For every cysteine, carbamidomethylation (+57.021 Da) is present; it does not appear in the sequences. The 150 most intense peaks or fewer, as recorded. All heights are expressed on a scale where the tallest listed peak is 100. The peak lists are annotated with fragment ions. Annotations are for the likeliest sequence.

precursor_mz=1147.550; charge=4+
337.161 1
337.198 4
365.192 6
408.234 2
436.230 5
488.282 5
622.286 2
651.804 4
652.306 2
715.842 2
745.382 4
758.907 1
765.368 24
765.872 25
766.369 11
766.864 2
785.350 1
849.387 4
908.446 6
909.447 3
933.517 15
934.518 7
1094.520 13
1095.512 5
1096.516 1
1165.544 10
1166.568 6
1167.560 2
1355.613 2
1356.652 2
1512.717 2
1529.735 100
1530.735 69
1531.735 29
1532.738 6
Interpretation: unassigned

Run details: Sample organism: Homo sapiens. Experimental condition: material: skin, inner arm (sun-protected); extract: cellular fraction (NaCl/CHAPS). Cleavage enzyme: trypsin. The data come from LTQ Orbitrap Velos.